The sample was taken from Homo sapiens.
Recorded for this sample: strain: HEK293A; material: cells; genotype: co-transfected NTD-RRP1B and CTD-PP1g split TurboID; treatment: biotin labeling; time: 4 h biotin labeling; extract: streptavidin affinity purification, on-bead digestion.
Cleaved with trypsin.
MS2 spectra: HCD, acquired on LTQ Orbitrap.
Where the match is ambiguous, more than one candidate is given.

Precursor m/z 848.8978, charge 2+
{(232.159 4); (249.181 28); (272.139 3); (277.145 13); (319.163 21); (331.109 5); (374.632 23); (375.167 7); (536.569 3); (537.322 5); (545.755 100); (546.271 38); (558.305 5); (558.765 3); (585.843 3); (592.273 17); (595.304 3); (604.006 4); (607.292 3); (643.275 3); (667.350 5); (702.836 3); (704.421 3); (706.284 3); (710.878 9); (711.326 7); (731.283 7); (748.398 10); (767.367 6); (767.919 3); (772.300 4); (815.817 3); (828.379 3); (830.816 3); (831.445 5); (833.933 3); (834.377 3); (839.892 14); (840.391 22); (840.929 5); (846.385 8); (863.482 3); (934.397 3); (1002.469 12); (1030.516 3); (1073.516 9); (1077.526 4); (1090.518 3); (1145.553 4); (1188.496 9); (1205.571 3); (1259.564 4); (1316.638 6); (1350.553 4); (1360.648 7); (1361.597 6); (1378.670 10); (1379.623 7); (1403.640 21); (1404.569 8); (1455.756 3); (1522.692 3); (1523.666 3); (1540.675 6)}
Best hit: YLSGADAGVDRGSESGR
Reliability: 99%
Close rivals: nothing close
Modifications: none; Elemental formula: C68H109N23O28; Calculated mass: 1695.7812 Da; Explained intensity: 56%; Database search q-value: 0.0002; Protein match: BUD13 homolog (BUD13, Q9BRD0); Residues: 16-32; Species: Homo sapiens
Peak annotations: 272.139 int(DR), 277.145 b2, 319.163 y3, 545.755 y11++, 592.273 y6, 607.292 b6, 748.398 y7, 767.367 y16++, 834.377 b9, 839.892 prec-H2O++, 840.391 prec-NH3++, 846.385 y8-NH3, 1002.469 y10-NH3, 1073.516 y11-NH3, 1090.518 y11, 1145.553 b12-NH3, 1188.496 y12-NH3, 1205.571 y12, 1259.564 y13-NH3, 1360.648 b14-H2O, 1361.597 b14-NH3, 1378.670 b14, 1403.640 y15-NH3, 1522.692 b16